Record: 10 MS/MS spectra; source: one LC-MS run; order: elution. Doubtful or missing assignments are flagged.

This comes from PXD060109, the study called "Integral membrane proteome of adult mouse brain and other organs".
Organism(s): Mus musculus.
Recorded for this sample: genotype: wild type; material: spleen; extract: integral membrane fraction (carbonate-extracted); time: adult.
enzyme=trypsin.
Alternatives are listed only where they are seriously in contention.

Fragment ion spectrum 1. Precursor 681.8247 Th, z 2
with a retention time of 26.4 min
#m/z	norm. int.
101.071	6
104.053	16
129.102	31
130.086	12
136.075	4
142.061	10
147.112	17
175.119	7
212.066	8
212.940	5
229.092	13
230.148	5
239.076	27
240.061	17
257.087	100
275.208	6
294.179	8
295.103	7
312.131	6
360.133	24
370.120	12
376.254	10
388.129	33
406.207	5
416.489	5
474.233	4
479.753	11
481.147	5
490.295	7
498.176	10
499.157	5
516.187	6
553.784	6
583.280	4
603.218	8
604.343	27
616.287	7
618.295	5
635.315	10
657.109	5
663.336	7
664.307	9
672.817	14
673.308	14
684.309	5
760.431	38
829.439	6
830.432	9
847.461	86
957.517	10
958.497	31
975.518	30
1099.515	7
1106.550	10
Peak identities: 147.112 is y1; 275.208 is y2; 376.254 is y3; 490.295 is y4; 604.343 is y5; 760.431 is y7; 847.461 is y8; 975.518 is y9; 1106.550 is y10; 553.784 is y10 2+; 257.087 is b2; 388.129 is b3; 516.187 is b4; 603.218 is b5; 129.102 is y1-H2O; 130.086 is y1-NH3; 830.432 is y8-NH3; 957.517 is y9-H2O; 958.497 is y9-NH3; 479.753 is y9-NH3 2+; 239.076 is b2-H2O; 240.061 is b2-NH3; 370.120 is b3-H2O; 498.176 is b4-H2O; 499.157 is b4-NH3; 229.092 is a2; 360.133 is a3; 672.817 is prec-H2O 2+; 673.308 is prec-NH3 2+; 230.148 is internal TK; 101.071 is immonium Q; 104.053 is immonium M
Leading candidate: (+27.99)-NNMQSGVNNTKK
Confidence in the match: leaning, 80%
Competing matches: anything else, doubtful, 20%

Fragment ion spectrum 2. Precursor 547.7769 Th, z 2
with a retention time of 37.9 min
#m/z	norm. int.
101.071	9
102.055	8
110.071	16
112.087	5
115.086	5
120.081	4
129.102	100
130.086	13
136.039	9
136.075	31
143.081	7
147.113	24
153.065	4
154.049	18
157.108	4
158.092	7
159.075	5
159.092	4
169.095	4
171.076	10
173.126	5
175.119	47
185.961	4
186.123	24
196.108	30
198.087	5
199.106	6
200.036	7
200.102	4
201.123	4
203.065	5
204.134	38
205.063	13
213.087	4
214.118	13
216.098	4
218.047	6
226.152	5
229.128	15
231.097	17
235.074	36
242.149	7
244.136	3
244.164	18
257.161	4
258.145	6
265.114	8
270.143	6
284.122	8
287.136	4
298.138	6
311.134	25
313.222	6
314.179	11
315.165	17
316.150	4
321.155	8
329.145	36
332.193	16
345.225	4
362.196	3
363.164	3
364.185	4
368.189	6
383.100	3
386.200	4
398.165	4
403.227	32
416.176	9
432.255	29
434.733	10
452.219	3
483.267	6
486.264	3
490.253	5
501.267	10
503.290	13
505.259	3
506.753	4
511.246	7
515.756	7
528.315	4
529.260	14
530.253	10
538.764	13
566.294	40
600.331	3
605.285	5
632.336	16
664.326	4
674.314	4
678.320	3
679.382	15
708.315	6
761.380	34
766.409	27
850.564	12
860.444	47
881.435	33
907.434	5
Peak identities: 147.113 is y1; 204.134 is y2; 332.193 is y3; 403.227 is y4; 566.294 is y5; 679.382 is y6; 766.409 is y7; 881.435 is y8; 214.118 is b2; 329.145 is b3; 416.176 is b4; 529.260 is b5; 129.102 is y1-H2O; 130.086 is y1-NH3; 314.179 is y3-H2O; 315.165 is y3-NH3; 386.200 is y4-NH3; 196.108 is b2-H2O; 311.134 is b3-H2O; 398.165 is b4-H2O; 511.246 is b5-H2O; 674.314 is b6-H2O; 186.123 is a2; 501.267 is a5; 298.138 is internal DSL-H2O; 316.150 is internal DSL; 363.164 is internal YAQ; 364.185 is internal SLY; 101.071 is immonium Q; 136.075 is immonium Y
Leading candidate: (+27.99)-GKDSLYAQGK
Confidence in the match: fairly confident, 90%
Share of listed intensity explained: 49%

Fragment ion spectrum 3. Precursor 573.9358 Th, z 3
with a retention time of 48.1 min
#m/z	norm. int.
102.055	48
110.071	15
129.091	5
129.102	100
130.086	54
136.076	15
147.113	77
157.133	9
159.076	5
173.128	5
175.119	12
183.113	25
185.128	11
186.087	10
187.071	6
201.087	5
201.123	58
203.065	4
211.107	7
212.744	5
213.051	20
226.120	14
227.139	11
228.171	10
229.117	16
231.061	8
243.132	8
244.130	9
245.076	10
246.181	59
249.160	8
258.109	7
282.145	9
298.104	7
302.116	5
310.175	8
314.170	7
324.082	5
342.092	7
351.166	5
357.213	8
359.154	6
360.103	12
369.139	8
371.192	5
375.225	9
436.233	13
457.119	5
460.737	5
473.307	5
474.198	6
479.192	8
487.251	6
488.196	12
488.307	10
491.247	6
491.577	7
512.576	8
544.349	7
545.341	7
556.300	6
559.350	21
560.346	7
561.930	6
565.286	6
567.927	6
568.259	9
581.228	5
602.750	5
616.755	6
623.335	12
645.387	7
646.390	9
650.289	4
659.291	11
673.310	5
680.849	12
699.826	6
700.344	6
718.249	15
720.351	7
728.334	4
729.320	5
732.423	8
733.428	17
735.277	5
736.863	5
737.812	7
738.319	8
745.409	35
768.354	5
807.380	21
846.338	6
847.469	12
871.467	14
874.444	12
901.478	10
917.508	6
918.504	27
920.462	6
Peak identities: 147.113 is y1; 246.181 is y2; 375.225 is y3; 488.307 is y4; 559.350 is y5; 745.409 is y7; 874.444 is y8; 623.335 is y11 2+; 680.849 is y12 2+; 231.061 is b2; 360.103 is b3; 302.116 is b5 2+; 718.249 is b6; 846.338 is b7; 488.196 is b8 2+; 581.228 is b10 2+; 616.755 is b11 2+; 737.812 is b13 2+; 129.102 is y1-H2O; 130.086 is y1-NH3; 228.171 is y2-H2O; 357.213 is y3-H2O; 736.863 is y13-NH3 2+; 213.051 is b2-H2O; 342.092 is b3-H2O; 457.119 is b4-H2O; 479.192 is b8-H2O 2+; 203.065 is a2; 567.927 is prec-H2O 3+; 568.259 is prec-NH3 3+; 258.109 is internal GEA; 314.170 is internal EAL; 359.154 is internal DKD; 371.192 is internal GEAL; 487.251 is internal DKDK; 102.055 is immonium E; 738.319 is b13 2+ 13C
Leading candidate: (+27.99)-SDEDKDKEGEALEVK
Confidence in the match: leaning, 75%
Competing matches: S(+27.99)DEDKDKEGEALEVK, doubtful, 10%
Same sequence; the site is what is uncertain.

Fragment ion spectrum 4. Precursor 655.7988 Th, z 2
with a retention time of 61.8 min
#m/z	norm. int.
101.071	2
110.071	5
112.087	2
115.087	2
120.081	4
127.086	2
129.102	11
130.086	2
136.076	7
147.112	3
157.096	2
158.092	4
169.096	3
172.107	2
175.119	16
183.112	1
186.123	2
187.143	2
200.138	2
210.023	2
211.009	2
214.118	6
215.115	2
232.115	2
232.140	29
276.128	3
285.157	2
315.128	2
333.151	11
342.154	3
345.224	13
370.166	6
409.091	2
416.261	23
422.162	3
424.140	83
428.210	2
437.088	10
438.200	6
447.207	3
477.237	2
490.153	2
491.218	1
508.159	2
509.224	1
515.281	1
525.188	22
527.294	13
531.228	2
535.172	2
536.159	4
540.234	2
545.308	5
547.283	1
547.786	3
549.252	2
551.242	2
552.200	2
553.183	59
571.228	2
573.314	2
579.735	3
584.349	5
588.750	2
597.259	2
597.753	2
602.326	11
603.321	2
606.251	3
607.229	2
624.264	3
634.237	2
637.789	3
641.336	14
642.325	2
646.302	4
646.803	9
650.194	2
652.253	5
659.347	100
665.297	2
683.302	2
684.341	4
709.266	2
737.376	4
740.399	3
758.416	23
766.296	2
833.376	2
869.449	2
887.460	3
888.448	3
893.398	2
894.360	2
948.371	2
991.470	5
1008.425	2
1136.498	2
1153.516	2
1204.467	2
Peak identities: 175.119 is y1; 232.140 is y2; 345.224 is y3; 416.261 is y4; 545.308 is y5; 602.326 is y6; 659.347 is y7; 758.416 is y8; 887.460 is y9; 214.118 is b2; 285.157 is b3; 424.140 is b4; 553.183 is b5; 652.253 is b6; 709.266 is b7; 766.296 is b8; 158.092 is y1-NH3; 215.115 is y2-NH3; 527.294 is y5-H2O; 641.336 is y7-H2O; 642.325 is y7-NH3; 740.399 is y8-H2O; 869.449 is y9-H2O; 1008.425 is y10-H2O; 540.234 is y11-H2O 2+; 597.259 is y12-H2O 2+; 597.753 is y12-NH3 2+; 535.172 is b5-H2O; 536.159 is b5-NH3; 634.237 is b6-H2O; 948.371 is b10-H2O; 186.123 is a2; 525.188 is a5; 129.102 is internal VG-CO; 157.096 is internal VG; 315.128 is internal GGEA; 112.087 is immonium R-NH3
Leading candidate: VNADEVGGEALGR with an aluminium ion in place of three protons (+23.958 Da); the site is not settled
Confidence in the match: fairly confident, 90%

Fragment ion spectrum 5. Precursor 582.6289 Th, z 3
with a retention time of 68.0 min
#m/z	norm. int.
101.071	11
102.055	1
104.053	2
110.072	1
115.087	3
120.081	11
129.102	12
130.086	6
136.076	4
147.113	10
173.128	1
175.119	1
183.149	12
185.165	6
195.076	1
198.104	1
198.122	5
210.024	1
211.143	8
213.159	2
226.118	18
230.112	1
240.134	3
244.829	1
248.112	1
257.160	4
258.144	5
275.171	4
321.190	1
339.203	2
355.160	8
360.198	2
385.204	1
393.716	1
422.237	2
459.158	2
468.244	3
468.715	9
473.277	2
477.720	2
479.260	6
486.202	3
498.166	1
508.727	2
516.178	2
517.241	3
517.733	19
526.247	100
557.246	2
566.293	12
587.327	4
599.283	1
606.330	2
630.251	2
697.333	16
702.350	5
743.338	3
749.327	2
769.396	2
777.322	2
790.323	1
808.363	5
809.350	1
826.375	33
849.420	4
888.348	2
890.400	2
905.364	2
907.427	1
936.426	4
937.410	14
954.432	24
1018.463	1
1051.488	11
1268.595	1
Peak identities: 175.119 is y1; 360.198 is y3; 473.277 is y4; 587.327 is y5; 702.350 is y6; 849.420 is y7; 1268.595 is y10; 213.159 is b2; 606.330 is b5; 769.396 is b6; 385.204 is b6 2+; 185.165 is a2; 101.071 is immonium Q; 110.072 is immonium H; 120.081 is immonium F; 136.076 is immonium Y
Leading candidate: VIQHQYQFN(+0.98)NLGQR
Confidence in the match: leaning, 80%
Competing matches: VIQHQYQFNN(+0.98)LGQR, doubtful, 5%
Same sequence; the site is what is uncertain.

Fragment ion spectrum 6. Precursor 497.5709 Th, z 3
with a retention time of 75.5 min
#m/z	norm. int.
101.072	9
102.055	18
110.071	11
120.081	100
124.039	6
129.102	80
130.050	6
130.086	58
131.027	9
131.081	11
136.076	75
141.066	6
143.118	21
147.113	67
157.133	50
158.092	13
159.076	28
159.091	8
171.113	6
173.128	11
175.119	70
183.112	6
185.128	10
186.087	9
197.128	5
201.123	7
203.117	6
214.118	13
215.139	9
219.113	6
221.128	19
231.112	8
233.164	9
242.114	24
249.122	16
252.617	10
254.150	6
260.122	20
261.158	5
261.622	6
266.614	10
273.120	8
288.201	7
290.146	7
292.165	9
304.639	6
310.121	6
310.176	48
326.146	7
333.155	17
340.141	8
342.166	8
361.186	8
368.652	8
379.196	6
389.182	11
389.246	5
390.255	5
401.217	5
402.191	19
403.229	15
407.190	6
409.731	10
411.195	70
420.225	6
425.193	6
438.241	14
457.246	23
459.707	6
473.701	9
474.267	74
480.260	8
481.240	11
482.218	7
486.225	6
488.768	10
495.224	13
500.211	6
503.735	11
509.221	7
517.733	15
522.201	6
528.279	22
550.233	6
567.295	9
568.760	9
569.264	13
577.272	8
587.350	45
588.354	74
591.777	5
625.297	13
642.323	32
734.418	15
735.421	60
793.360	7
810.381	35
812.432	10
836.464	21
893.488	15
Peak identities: 147.113 is y1; 310.176 is y2; 457.246 is y3; 528.279 is y4; 642.323 is y5; 812.432 is y7; 550.233 is b4; 340.141 is b5 2+; 368.652 is b6 2+; 425.193 is b7 2+; 482.218 is b8 2+; 517.733 is b9 2+; 129.102 is y1-H2O; 130.086 is y1-NH3; 292.165 is y2-H2O; 625.297 is y5-NH3; 266.614 is b4-H2O 2+; 473.701 is b8-NH3 2+; 509.221 is b9-NH3 2+; 333.155 is internal NAF; 102.055 is immonium E; 120.081 is immonium F; 136.076 is immonium Y
Leading candidate: M(+15.99)YKE(-18.01)EGLNAFYK
Confidence in the match: tentative, 50%
Competing matches: M(+15.99)YKEE(-18.01)GLNAFYK, doubtful, 35%
Same sequence; the site is what is uncertain.
Protein's organism: Mus musculus

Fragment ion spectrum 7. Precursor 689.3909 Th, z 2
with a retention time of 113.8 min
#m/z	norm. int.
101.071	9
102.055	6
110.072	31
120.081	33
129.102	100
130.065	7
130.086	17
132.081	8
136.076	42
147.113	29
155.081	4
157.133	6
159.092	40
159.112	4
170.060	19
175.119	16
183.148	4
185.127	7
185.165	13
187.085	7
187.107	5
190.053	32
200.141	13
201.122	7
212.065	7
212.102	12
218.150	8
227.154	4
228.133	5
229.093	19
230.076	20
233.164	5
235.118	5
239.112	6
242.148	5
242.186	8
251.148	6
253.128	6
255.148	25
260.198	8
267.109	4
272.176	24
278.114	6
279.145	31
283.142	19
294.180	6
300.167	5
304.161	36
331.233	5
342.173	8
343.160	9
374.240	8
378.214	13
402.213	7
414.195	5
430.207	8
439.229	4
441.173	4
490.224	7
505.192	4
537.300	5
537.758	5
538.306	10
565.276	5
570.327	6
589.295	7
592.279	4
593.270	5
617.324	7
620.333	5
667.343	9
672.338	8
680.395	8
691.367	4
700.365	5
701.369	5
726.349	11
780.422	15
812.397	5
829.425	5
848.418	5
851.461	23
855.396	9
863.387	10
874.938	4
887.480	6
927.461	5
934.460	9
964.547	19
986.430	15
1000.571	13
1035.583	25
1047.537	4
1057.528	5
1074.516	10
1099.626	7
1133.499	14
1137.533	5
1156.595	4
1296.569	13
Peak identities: 147.113 is y1; 218.150 is y2; 331.233 is y3; 887.480 is y8; 1000.571 is y9; 1099.626 is y10; 279.145 is b2; 378.214 is b3; 620.333 is b5; 691.367 is b6; 934.460 is b8; 1047.537 is b9; 129.102 is y1-H2O; 130.086 is y1-NH3; 201.122 is y2-NH3; 251.148 is a2; 680.395 is prec-H2O 2+; 101.071 is immonium Q; 102.055 is immonium E; 110.072 is immonium H
Leading candidate: (+27.99)-IHVLEAQDLIAK
Confidence in the match: fairly confident, 90%
Share of listed intensity explained: 27%; Protein's organism: Mus musculus

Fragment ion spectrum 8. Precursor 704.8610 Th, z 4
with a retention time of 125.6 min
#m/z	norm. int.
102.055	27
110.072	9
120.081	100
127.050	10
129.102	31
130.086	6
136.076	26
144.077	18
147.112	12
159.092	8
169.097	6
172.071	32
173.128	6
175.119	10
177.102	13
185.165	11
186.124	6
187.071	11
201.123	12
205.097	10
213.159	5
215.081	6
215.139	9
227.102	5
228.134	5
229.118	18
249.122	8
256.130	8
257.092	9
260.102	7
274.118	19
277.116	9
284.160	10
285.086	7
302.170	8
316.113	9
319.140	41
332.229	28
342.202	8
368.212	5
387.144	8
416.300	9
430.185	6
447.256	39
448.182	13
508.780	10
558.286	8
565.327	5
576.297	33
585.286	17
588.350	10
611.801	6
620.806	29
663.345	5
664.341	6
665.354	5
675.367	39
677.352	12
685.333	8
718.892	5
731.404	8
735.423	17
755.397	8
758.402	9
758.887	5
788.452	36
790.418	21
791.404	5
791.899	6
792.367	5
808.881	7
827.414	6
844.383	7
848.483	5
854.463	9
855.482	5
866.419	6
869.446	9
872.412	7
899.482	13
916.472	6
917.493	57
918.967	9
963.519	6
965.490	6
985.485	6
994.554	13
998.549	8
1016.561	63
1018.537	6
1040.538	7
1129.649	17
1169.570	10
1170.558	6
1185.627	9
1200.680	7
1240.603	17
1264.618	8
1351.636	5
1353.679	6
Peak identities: 147.112 is y1; 332.229 is y3; 447.256 is y4; 576.297 is y5; 675.367 is y6; 788.452 is y7; 917.493 is y8; 1016.561 is y9; 508.780 is y9 2+; 1129.649 is y10; 565.327 is y10 2+; 1200.680 is y11; 758.402 is y14 2+; 790.418 is y22 3+; 172.071 is b2; 319.140 is b3; 448.182 is b4; 808.881 is b15 2+; 129.102 is y1-H2O; 130.086 is y1-NH3; 558.286 is y5-H2O; 899.482 is y8-H2O; 998.549 is y9-H2O; 144.077 is a2; 169.097 is internal PA; 173.128 is internal SL-CO; 177.102 is internal GF-CO; 185.165 is internal IV-CO; 186.124 is internal GK; 187.071 is internal GE; 201.123 is internal SL; 205.097 is internal GF; 213.159 is internal IV; 227.102 is internal EP; 229.118 is internal EV; 249.122 is internal FE-CO; 256.130 is internal PAS; 277.116 is internal FE; 316.113 is internal GEE; 342.202 is internal IVE; 102.055 is immonium E; 120.081 is immonium F
Leading candidate: NGFEPASLKEEVGEEAIVELVEN(+0.98)GKK
Confidence in the match: confident, 99%
Share of listed intensity explained: 62%; Protein's organism: Mus musculus

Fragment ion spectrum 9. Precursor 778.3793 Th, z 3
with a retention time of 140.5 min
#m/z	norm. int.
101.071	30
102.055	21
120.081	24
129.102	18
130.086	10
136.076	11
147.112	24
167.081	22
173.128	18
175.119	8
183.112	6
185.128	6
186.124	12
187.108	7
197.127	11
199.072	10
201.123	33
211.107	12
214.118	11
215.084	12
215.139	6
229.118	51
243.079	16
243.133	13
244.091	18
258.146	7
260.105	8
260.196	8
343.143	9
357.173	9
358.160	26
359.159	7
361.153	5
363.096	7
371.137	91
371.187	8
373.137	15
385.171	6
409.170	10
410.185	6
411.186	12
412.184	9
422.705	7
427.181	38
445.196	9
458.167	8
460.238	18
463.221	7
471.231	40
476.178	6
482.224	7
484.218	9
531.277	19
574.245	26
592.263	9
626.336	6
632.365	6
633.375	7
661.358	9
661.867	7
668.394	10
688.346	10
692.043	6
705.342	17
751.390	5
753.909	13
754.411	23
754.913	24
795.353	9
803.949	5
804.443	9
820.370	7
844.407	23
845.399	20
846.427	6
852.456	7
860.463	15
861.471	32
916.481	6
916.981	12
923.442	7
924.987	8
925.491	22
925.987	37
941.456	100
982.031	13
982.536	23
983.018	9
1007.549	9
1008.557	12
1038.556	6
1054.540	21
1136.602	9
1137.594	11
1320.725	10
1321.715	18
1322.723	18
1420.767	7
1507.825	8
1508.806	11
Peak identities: 147.112 is y1; 460.238 is y4; 531.277 is y5; 844.407 is y8; 422.705 is y8 2+; 941.456 is y9; 471.231 is y9 2+; 1054.540 is y10; 229.118 is b2; 358.160 is b3; 445.196 is b4; 592.263 is b5; 705.342 is b6; 820.370 is b7; 129.102 is y1-H2O; 130.086 is y1-NH3; 258.146 is y2-H2O; 923.442 is y9-H2O; 211.107 is b2-H2O; 427.181 is b4-H2O; 574.245 is b5-H2O; 201.123 is a2; 343.143 is internal C(+57.02)SL-H2O; 361.153 is internal C(+57.02)SL; 363.096 is internal DC(+57.02)S; 385.171 is internal PTDA; 411.186 is internal PPTD; 463.221 is internal SFLD; 476.178 is internal LDC(+57.02)S; 482.224 is internal PPTDA; 102.055 is immonium E; 120.081 is immonium F
Leading candidate: (+27.99)-SLESFLDC(+57.02)SLVLPPTDAPSEK
Confidence in the match: fairly confident, 85%
Competing matches: anything else, doubtful, 15%
Share of listed intensity explained: 42%; Protein's organism: Mus musculus

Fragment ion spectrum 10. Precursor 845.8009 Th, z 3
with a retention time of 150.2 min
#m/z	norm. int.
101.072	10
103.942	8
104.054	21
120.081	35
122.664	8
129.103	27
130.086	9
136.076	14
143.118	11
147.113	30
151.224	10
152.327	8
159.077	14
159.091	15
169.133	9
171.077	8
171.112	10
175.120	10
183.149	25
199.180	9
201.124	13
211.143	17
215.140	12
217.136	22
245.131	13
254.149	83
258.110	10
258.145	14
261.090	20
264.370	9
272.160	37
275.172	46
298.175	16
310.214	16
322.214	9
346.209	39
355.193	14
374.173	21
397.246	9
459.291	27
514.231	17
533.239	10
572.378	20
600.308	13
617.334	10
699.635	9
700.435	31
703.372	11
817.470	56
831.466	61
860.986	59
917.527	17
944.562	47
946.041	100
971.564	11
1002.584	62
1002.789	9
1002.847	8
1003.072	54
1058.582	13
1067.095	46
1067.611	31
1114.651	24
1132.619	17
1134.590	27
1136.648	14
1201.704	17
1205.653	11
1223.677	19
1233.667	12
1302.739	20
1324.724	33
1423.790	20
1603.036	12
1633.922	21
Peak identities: none made
Leading candidate: unknown